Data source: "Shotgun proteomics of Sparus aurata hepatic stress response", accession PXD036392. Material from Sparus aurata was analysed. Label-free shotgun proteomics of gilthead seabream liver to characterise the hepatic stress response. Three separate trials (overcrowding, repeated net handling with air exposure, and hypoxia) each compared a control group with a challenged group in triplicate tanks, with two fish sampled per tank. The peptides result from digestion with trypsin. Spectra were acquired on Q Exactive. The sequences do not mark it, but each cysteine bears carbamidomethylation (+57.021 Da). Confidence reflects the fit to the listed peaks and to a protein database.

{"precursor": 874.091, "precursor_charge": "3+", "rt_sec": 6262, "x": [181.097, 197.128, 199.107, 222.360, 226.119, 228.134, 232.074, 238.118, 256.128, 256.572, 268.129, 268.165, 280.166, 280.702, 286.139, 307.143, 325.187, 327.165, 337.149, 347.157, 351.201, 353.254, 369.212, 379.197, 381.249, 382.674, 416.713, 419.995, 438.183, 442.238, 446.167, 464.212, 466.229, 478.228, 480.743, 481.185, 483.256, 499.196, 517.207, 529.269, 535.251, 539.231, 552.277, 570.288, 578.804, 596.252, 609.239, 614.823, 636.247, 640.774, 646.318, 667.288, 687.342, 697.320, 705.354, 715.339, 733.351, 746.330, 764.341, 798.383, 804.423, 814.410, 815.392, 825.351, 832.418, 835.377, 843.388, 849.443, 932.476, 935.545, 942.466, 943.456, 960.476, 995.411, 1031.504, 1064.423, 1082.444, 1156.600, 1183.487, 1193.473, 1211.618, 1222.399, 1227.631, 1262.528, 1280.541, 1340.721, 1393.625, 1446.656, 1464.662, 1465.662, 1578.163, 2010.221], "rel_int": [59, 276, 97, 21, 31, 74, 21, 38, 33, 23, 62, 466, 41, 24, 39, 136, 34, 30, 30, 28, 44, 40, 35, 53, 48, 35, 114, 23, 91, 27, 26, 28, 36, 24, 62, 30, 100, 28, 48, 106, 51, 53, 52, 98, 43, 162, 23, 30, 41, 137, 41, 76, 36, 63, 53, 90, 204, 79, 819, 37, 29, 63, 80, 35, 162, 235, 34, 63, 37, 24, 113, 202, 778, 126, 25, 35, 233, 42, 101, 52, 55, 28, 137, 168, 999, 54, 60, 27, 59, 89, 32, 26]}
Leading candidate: PASLNSYVQPVALPTSCAPAGTMCK
Match confidence: 0.99
Competing matches: none found
PTMs: only the fixed ones; Chemical formula: C112H182N30O36S3; Monoisotopic mass: 2619.2495 Da; Matched intensity: 85%; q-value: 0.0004; Neutral mass: 2619.251 Da
What each peak is: {"181.097": "internal PT-H2O", "197.128": "internal PV", "199.107": "internal PT", "226.119": "internal QP", "228.134": "a3", "232.074": "internal CA", "238.118": "b3-H2O", "256.128": "b3", "268.129": "internal PTS-H2O", "268.165": "internal PVA", "286.139": "internal PTS", "307.143": "y2", "325.187": "internal VQP", "327.165": "internal PAGT", "351.201": "b4-H2O", "369.212": "b4", "381.249": "internal PVAL", "382.674": "y7 2+", "438.183": "y3", "446.167": "internal PTSC", "464.212": "internal NSYV", "466.229": "b5-NH3", "478.228": "internal LNSY", "483.256": "b5", "517.207": "internal PTSCA", "539.231": "y4", "552.277": "b6-H2O", "570.288": "b6", "596.252": "y5", "640.774": "y12 2+", "667.288": "y6", "697.320": "y13 2+", "705.354": "a7", "715.339": "b7-H2O", "733.351": "b7", "746.330": "y7-H2O", "764.341": "y7", "804.423": "a8", "814.410": "b8-H2O", "815.392": "b8-NH3", "832.418": "b8", "835.377": "y8", "932.476": "a9", "942.466": "b9-H2O", "943.456": "b9-NH3", "960.476": "b9", "995.411": "y9", "1064.423": "y10-H2O", "1082.444": "y10", "1156.600": "b11", "1183.487": "y11", "1227.631": "b12", "1262.528": "y12-H2O", "1280.541": "y12", "1340.721": "b13", "1393.625": "y13", "1446.656": "y14-H2O", "1464.662": "y14", "1465.662": "y14 13C"}